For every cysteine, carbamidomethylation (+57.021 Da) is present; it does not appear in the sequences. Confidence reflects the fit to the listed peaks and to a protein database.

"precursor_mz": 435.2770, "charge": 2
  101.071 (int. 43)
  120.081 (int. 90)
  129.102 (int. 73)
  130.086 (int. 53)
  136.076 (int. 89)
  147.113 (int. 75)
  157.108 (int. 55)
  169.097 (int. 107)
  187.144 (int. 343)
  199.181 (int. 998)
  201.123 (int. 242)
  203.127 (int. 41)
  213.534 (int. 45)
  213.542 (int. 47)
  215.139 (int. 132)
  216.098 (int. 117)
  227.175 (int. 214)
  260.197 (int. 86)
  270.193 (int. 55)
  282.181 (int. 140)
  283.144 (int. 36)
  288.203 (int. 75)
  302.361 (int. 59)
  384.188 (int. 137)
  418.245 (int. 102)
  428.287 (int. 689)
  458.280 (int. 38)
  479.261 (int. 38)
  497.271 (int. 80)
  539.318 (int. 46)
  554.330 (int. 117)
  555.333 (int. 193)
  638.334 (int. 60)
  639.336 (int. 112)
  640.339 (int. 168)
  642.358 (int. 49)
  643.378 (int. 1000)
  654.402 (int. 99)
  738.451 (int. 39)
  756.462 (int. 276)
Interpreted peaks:
y1 +K	147.113
y2 +I	260.197
y4 +PA	428.287
y6 +SQ	643.378
y7 +L	756.462
b2 +LL	227.175
b5 +SQP	539.318
y1-H2O	129.102
y1-NH3	130.086
y7-H2O	738.451
a2	199.181
internal PA	169.097
internal LS	201.123
internal SQ	216.098
internal PAI	282.181
internal SQPA	384.188
immonium Q	101.071
Candidate peptides: {"LLSQPAIK": 0.99}
Modifications: none
Formula: C40H72N10O11
Intensity explained: 67%
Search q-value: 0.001
Measured neutral mass: 868.539 Da
Peptide ends: one end was not made by the enzyme

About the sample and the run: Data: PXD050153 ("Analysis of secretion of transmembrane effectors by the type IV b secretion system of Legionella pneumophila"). The material is from Legionella pneumophila. For digestion, trypsin was used. The peptide ions were fragmented by HCD; the mass spectrometer was Q Exactive.